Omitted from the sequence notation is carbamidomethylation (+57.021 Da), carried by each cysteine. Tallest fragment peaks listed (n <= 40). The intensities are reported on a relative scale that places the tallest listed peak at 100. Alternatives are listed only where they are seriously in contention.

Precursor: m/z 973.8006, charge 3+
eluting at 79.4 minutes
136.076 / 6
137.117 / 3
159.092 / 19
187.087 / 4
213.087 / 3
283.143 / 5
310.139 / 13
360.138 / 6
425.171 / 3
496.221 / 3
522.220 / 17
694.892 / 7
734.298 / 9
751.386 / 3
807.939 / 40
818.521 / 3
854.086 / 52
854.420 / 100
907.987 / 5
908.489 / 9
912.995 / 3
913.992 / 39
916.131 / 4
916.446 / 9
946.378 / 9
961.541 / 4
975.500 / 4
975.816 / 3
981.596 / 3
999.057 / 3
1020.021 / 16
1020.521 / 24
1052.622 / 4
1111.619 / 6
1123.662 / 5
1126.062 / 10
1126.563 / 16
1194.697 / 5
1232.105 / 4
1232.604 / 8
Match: (+42.01)-MWPPDPDPDPDPEPAGGSRPGPAVPGLR
Certainty: probable
PTMs: acetylation on the N-terminus | Elemental formula: C129H191N35O41S | Calculated monoisotopic mass: 2918.3657 Da | Share of listed intensity explained: 70% | Protein match: CKLF-like MARVEL transmembrane domain-containing protein 3 (CMTM3, Q96MX0) | Protein positions: 1-28 | Organism: Homo sapiens | Observed mass: 2918.380 Da | Residues the ladder does not order: M1-W2, P4-D5, P6-D7, P8-D11, P12-E13, P14-R28
Fragment annotation:
y26+++ iso1 854.420
y26+++ 854.086
y17++ 807.939
y21++ iso1 1020.521
imm W 159.092
int. PPDPD 522.220
y21++ 1020.021
y23++ iso1 1126.563
int. PPD 310.139
y23++ 1126.062
y25++ iso1 1232.604
y15++ 694.892
b2 360.138
int. PAGG 283.143
y25++ 1232.105
int. WPPD 496.221

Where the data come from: Source organism: Homo sapiens. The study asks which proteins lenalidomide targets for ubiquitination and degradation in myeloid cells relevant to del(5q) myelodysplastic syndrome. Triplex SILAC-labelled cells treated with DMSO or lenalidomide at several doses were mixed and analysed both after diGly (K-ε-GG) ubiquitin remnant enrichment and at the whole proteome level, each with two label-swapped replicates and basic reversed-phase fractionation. Sample details: extract: whole proteome; method: triplex SILAC (light/medium/heavy), basic reversed-phase fractionation, Q Exactive; silac mix: light DMSO, medium lenalidomide 1 uM, heavy lenalidomide 10 uM; fraction: 03. Peptides were produced with trypsin as the protease. These are HCD spectra.